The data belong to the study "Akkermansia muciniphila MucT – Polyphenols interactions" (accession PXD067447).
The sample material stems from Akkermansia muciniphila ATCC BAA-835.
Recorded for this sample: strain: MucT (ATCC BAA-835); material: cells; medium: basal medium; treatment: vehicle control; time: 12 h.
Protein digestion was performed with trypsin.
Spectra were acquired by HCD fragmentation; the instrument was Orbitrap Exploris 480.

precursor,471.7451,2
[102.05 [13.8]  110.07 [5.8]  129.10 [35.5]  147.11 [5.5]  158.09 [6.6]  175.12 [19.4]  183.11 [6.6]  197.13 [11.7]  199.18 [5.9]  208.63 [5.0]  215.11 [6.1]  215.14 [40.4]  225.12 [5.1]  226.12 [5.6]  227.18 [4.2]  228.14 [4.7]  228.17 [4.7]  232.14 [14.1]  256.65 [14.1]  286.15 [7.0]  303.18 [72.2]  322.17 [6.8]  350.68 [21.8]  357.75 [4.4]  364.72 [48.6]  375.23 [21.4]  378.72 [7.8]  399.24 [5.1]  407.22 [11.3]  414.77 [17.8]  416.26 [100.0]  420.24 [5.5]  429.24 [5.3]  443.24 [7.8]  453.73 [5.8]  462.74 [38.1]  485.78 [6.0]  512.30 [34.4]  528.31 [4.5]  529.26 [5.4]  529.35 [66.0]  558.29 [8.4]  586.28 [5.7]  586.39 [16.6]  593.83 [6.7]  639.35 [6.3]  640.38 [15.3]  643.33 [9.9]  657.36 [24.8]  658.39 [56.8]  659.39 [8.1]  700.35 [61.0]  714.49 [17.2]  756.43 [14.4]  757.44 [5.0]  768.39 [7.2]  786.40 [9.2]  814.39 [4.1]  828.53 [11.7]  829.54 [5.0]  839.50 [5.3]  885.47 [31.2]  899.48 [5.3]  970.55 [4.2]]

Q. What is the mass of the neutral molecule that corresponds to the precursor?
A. 941.476 Da, found by subtracting 1.00728 from the m/z and multiplying the difference by 2.

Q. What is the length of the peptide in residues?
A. Residue count: 8.

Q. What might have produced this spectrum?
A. EIGMHSLR
Posterior probability: 0.99

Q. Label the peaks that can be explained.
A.
| m/z | ion |
|---|---|
| 102.05 | a1 |
| 110.07 | immonium H |
| 158.09 | y1-NH3 |
| 175.12 | y1 |
| 215.14 | a2 |
| 225.12 | b2-H2O |
| 256.65 | y4++ |
| 322.17 | y5++ |
| 350.68 | y6++ |
| 375.23 | y3 |
| 407.22 | y7++ |
| 462.74 | parent-H2O++ |
| 512.30 | y4 |
| 643.33 | y5 |
| 700.35 | y6 |

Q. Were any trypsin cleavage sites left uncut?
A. None present.

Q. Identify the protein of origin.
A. 4-hydroxy-tetrahydrodipicolinate reductase (dapB, B2UMF1), residues 178 to 185.

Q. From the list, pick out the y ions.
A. y1, y3, y4, y5, y6 and y7.